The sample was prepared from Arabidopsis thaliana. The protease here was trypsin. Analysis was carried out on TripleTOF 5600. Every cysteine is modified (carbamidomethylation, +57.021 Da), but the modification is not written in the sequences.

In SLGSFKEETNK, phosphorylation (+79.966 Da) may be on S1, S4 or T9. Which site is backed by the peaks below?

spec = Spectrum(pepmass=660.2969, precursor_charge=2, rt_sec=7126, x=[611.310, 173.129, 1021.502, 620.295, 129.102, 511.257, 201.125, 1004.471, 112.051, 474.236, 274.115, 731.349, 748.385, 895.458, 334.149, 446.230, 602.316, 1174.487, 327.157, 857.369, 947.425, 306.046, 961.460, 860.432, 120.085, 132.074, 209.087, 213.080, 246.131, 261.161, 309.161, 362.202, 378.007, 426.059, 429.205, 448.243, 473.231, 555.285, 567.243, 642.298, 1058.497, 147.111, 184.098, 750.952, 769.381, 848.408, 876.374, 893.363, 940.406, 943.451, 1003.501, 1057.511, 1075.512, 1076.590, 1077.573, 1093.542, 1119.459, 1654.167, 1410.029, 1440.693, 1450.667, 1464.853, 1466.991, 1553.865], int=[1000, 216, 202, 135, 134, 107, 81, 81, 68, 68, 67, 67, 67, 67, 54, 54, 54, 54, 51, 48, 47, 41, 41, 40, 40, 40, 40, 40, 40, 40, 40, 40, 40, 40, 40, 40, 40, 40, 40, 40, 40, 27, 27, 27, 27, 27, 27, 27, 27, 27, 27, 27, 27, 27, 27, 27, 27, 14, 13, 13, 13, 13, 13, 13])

S4 is the site: SLGS(+79.97)FKEETNK. The ion evidence from b(2) at 201.125 and y(9) at 1119.459 matches a modified S4 and not a modification on S1. Judged by y(5) at 620.295, y(6) at 748.385 and y(7) at 895.458, the fit is to S4 and not to T9.

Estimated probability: 0.99
Identified fragments: y(1)-H2O (129.102), y(1) (147.111), a(2) (173.129), b(2) (201.125), y(2) (261.161), y(3) (362.202), y(4)-H2O (473.231), b(5)-H3PO4 (474.236), y(9)-H3PO4(2+) (511.257), precursor-H3PO4(2+) (611.310), y(5) (620.295), y(6)-NH3 (731.349), y(6) (748.385), y(7) (895.458), b(9)-H3PO4 (961.460), y(9)-H3PO4 (1021.502), b(10)-H3PO4 (1075.512), y(9) (1119.459)